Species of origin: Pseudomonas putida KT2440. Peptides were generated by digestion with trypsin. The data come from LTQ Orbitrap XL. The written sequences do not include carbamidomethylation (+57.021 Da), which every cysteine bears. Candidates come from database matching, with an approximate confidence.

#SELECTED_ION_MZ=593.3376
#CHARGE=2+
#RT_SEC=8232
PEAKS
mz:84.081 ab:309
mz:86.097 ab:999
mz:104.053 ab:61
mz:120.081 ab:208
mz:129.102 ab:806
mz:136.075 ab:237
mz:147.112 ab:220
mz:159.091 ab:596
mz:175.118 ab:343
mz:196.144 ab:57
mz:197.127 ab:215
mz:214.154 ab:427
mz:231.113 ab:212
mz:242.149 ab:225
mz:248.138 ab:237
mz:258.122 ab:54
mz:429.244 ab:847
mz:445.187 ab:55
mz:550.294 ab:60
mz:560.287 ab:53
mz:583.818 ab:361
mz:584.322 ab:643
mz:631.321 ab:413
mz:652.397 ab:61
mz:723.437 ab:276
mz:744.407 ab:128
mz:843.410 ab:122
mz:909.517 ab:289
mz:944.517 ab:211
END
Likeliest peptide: QLSLIAMPANK
Confidence in the match: 0.99
Calculated monoisotopic mass: 1184.6587 Da
Bonds covered: 6 of 10
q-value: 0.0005
Protein: Hydrolase or acyltransferase (PP_0408, Q88QT0)
Precursor neutral mass: 1184.661 Da
Peak labels: immonium K-NH3 = 84.08, immonium L/I = 86.10, immonium M = 104.05, y1-H2O = 129.10, y1 = 147.11, a2 = 214.15, b2 = 242.15, y4 = 429.24, y5 = 560.29, y6 = 631.32, y7 = 744.41, y9 = 944.52